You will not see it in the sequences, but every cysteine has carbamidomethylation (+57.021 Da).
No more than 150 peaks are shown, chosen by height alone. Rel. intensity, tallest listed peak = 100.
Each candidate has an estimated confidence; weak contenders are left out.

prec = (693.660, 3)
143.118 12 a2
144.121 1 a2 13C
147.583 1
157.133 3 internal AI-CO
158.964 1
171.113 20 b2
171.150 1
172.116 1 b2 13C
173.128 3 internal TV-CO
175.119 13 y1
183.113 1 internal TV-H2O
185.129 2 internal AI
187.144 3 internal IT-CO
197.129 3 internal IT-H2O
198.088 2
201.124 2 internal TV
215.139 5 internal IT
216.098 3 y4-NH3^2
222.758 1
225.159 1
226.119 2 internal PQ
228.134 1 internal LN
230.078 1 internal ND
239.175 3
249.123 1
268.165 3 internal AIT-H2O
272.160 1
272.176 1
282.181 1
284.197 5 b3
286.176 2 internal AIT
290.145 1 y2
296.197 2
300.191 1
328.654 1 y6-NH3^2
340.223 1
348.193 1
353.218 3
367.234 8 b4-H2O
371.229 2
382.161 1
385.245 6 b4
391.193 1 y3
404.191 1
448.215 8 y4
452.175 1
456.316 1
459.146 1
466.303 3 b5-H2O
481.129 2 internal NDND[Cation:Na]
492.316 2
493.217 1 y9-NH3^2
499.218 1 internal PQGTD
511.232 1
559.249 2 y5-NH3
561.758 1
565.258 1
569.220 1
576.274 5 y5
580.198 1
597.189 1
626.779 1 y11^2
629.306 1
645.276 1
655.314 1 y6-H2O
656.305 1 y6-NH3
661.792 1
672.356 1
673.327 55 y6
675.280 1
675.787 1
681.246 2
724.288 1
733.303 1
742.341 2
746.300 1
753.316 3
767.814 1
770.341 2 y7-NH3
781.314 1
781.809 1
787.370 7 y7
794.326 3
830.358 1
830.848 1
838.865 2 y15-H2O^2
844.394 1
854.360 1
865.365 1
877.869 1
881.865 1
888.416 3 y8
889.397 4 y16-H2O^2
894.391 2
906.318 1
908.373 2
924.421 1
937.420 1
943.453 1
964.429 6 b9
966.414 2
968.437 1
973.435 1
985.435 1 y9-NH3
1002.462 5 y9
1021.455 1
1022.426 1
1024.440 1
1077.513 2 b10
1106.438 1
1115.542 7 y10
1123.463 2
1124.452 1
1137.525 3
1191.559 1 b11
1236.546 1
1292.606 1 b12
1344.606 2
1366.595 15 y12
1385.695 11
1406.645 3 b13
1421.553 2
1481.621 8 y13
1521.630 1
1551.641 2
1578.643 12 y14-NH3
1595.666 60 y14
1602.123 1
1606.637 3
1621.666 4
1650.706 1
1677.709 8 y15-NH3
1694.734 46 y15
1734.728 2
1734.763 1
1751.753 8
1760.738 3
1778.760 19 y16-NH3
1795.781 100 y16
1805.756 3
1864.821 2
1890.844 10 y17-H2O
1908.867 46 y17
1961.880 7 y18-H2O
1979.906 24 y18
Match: VAITVNDNDLNTNPQGTDR with a sodium ion in place of a proton (+21.982 Da) (unlocalised)
Assignment confidence: fairly high, 90%
Alternatives: n/a
Neutral mass: 2077.958 Da

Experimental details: The sample was prepared from Nitrososphaera viennensis EN76. Sample details: strain: EN76; material: membrane fraction; medium: freshwater medium with ammonium chloride and pyruvate; setting: continuous bioreactor culture; extract: n-dodecyl-beta-D-maltoside solubilised membrane proteins, gel bands. Proteins were subjected to digestion with trypsin. These spectra were measured on Q Exactive HF. Fragment peaks have been charge-reduced to 1+ wherever their charge could be determined.